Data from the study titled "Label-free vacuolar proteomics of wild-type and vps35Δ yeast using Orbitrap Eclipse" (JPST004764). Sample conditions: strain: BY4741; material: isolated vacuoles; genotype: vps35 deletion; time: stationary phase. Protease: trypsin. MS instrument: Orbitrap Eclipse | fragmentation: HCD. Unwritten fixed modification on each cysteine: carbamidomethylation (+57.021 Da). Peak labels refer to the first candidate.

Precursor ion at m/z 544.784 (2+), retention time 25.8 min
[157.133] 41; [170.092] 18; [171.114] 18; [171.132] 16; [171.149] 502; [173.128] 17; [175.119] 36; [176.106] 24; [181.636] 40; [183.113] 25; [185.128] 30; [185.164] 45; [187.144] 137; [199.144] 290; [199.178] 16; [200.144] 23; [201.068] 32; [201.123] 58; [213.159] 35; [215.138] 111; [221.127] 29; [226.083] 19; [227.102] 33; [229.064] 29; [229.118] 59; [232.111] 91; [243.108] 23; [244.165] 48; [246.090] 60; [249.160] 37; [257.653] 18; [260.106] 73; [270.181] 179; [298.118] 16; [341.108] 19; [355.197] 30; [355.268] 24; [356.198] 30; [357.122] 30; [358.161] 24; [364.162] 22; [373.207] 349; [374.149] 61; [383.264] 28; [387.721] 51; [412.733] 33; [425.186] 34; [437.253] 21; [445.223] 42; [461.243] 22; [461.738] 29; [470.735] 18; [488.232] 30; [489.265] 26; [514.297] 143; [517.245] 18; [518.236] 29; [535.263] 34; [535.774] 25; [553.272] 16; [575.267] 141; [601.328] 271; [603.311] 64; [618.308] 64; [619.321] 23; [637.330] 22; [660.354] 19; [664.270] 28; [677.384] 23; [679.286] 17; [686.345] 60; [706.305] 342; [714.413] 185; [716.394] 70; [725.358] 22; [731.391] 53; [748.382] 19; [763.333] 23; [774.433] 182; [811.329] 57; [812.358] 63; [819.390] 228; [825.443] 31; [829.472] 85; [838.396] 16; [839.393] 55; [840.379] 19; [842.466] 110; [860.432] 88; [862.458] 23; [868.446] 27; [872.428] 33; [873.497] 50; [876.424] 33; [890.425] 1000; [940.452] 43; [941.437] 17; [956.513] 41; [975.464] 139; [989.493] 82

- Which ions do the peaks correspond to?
  373.207 y3, 488.232 y4, 575.267 y5, 706.305 y6, 819.390 y7, 890.425 y8, 989.493 y9, 199.144 b2, 270.181 b3, 383.264 b4, 355.197 y3-H2O, 171.149 a2, 355.268 a4, 535.774 precursor-H2O^2, 157.133 internal AL-CO, 171.114 internal VA, 185.128 internal AL, 227.102 internal PE

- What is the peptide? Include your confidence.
  VVALMSDPEK
Conf.: 0.99
Not ruled out: none close

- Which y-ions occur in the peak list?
  y3, y4, y5, y6, y7, y8 and y9.